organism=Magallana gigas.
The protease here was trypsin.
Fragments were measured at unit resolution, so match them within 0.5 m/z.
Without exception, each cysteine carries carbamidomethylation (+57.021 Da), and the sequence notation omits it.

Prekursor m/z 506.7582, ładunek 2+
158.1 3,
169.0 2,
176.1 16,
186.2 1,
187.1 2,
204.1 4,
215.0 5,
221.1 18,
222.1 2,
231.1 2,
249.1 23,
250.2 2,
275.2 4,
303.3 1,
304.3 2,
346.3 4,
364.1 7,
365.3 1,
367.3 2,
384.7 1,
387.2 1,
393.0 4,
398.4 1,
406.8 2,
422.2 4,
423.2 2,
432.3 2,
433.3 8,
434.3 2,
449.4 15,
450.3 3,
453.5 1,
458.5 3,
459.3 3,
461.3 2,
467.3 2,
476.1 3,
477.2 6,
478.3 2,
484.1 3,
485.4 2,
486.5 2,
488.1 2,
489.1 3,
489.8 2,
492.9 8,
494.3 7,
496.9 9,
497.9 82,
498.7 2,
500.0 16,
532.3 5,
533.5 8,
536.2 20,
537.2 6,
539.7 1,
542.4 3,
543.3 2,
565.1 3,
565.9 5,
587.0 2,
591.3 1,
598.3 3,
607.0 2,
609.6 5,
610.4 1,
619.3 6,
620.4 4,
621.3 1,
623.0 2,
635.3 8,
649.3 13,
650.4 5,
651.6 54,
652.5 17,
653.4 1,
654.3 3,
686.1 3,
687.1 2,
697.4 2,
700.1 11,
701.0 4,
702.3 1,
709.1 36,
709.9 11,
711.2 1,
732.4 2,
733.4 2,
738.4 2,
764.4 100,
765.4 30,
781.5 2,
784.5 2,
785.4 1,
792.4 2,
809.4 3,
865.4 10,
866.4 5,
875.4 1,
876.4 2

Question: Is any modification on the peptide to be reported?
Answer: The answer is no.

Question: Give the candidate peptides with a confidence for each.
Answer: FTDINFAGK (confident)

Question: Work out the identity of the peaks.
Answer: 764.4 (y7), 497.9 (p-H2O++), 765.4 (y7 isotope), 249.1 (b2), 536.2 (y5), 221.1 (a2), 649.3 (y6), 865.4 (y8), 364.1 (b3), 537.2 (y5 isotope), 477.2 (b4), 650.4 (y6 isotope), 866.4 (b8), 204.1 (y2), 422.2 (y4), 275.2 (y3), 809.4 (b7), 231.1 (b2-H2O), 187.1 (y2-NH3), 738.4 (b6), 478.3 (b4 isotope), 365.3 (b3 isotope)

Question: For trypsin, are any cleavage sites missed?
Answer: Count: 0.

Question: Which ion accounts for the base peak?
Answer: The ion observed at m/z 764.4 is y7. It represents the last 7 residues (DINFAGK), charge 1+.

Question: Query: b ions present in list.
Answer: b2, b3, b4, b6, b7 and b8.

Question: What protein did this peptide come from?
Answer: NADH-ubiquinone oxidoreductase 75 kDa subunit, mitochondrial (CGI_10021398, K1RIT6), residues 155 to 163; the same sequence is also encoded elsewhere (other genes: 1).